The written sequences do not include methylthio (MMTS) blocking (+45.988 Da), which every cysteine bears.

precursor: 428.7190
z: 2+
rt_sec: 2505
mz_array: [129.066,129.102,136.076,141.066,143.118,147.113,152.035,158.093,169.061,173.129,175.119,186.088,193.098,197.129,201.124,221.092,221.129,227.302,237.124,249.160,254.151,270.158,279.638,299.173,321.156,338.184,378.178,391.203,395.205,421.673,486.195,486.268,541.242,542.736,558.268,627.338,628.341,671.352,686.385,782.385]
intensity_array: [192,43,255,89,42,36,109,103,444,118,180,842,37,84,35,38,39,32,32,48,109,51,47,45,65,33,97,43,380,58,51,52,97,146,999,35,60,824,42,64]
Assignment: GQIYGYR (confident)
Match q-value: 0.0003
Fragment matches:
- imm Y, 136.076
- a2+, 158.093
- b2-NH3+, 169.061
- y1+, 175.119
- b2+, 186.088
- internal YG-CO, 193.098
- internal YG, 221.092
- y4++, 279.638
- b3+, 299.173
- y2-NH3+, 321.156
- y2+, 338.184
- y3-NH3+, 378.178
- y3+, 395.205
- y4-NH3+, 541.242
- y4+, 558.268
- y5+, 671.352
- y6-NH3+, 782.385

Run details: Sample from Arabidopsis thaliana. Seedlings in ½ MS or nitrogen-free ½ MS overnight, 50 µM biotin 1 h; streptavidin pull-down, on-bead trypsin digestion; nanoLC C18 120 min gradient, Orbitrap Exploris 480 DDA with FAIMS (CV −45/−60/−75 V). Sample details: strain: Col-0; material: seedlings, 7-day-old; extract: streptavidin pull-down of biotinylated proteins, on-bead trypsin digest. The enzyme used for digestion was trypsin. Run on Orbitrap Exploris 480, fragmented with HCD.